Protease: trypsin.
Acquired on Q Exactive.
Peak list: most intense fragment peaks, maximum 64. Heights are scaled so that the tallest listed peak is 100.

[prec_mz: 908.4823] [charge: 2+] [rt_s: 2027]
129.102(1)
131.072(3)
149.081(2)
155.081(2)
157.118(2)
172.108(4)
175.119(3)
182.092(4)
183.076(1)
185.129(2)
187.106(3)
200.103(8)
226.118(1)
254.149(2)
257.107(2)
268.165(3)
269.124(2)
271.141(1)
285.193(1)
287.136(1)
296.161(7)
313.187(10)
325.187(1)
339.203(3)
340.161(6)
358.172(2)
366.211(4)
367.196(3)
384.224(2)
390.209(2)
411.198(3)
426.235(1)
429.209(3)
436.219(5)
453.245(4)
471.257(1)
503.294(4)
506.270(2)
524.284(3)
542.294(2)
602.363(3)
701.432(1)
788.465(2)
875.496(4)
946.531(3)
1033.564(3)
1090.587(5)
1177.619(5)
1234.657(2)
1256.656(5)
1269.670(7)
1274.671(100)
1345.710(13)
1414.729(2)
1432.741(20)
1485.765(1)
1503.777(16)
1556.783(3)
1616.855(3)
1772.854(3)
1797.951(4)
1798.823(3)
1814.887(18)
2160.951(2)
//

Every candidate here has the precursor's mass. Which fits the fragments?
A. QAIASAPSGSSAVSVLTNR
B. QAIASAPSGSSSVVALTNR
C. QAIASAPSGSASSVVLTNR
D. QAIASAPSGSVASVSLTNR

QAIASAPSGSASSVVLTNR, choice C.

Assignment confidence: 99%
Fragment matches: y1+ (175.119) | y3+ (390.209) | y4+ (503.294) | y5+ (602.363) | y6+ (701.432) | y7+ (788.465) | y8+ (875.496) | y9+ (946.531) | y10+ (1033.564) | y11+ (1090.587) | y12+ (1177.619) | y13+ (1274.671) | y14+ (1345.710) | y15+ (1432.741) | y16+ (1503.777) | y17+ (1616.855) | b2+ (200.103) | b3+ (313.187) | b4+ (384.224) | b5+ (471.257) | b6+ (542.294) | y13-H2O+ (1256.656) | y15-H2O+ (1414.729) | y16-H2O+ (1485.765) | b2-H2O+ (182.092) | b2-NH3+ (183.076) | b3-NH3+ (296.161) | b4-H2O+ (366.211) | b4-NH3+ (367.196) | b5-H2O+ (453.245) | b6-H2O+ (524.284) | a2+ (172.108) | a3+ (285.193) | AI internal (185.129) | SV internal (187.106)